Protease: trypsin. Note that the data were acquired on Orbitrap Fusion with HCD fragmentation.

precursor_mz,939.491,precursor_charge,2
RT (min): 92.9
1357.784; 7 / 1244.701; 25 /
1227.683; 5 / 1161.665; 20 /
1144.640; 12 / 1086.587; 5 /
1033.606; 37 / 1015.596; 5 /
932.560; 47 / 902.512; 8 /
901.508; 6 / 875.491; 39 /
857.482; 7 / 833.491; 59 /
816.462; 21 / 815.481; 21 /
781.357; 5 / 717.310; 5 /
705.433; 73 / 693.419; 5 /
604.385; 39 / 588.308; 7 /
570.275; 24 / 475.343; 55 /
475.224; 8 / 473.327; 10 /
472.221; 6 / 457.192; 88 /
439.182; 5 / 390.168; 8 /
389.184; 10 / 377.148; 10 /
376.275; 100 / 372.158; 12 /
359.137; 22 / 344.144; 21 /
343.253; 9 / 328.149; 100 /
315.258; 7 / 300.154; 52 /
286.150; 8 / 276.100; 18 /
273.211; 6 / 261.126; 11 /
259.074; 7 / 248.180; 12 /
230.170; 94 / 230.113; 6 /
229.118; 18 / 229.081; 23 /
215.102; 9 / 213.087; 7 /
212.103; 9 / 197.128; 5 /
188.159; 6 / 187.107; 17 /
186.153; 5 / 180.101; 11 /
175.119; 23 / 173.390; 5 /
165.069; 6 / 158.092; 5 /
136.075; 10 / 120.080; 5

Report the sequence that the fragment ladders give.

The neutral mass calculated from the precursor m/z 939.491 and charge 2+ is 1876.967 Da.

Here is the y series, read from the C-terminus and starting from water plus a proton (19.018):
y1 376.275: +357.257 = K(+229.16)
y2 475.343: +99.068 = V
y3 604.385: +129.042 = E
y4 705.433: +101.048 = T
y5 833.491: +128.058 = Q
y6 932.560: +99.069 = V
y7 1033.606: +101.046 = T
y8 1161.665: +128.059 = Q
Delta mass, final y ion to intact peptide (MH+): 716.31 = unidentified residues

b ions: N-terminus first, starting mass one proton (1.007):
b2 229.081: +228.074 = maybe M + P, or N + N; order not shown
b3 328.149: +99.068 = V
b4 457.192: +129.043 = E
b5 570.275: +113.083 = L/I
b6 717.310: +147.035 = M(+15.99)

What the steps support is [228.074 Da]VELM[Oxidation]QTVQTEVK[TMT6plex]; they leave the rest open. Read L as L or I.

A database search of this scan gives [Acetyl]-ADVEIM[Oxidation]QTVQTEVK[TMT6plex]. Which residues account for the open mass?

228.074 = [Acetyl]-AD (calculated 228.075)
Peptide mass: 1876.965 Da (calculated).

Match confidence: confident, 99%
Fragment ions: 328.149 = b3, 376.275 = y1, 230.170 = cleaved tag, 457.192 = b4, 705.433 = y4, 833.491 = y5, 475.343 = y2, 300.154 = a3, 932.560 = y6, 604.385 = y3, 1033.606 = y7, 1244.701 = y9-CH4SO, 570.275 = b5, 229.081 = b2, 359.137 = int M[Oxidation]QT-H2O, 815.481 = y5-H2O, 816.462 = y5-NH3, 344.144 = int DVE, 1161.665 = y8, 276.100 = int M[Oxidation]Q, 229.118 = int VE, 187.107 = int DV-CO, 372.158 = int EIM[Oxidation]-H2O, 1144.640 = y8-NH3, 261.126 = int IM[Oxidation], 389.184 = int IM[Oxidation]Q, 377.148 = int M[Oxidation]QT, 215.102 = int DV, 212.103 = int QT-H2O, 390.168 = int EIM[Oxidation], 1357.784 = y10-CH4SO, 230.113 = int QT, 717.310 = b6, 439.182 = b4-H2O, 1015.596 = y7-H2O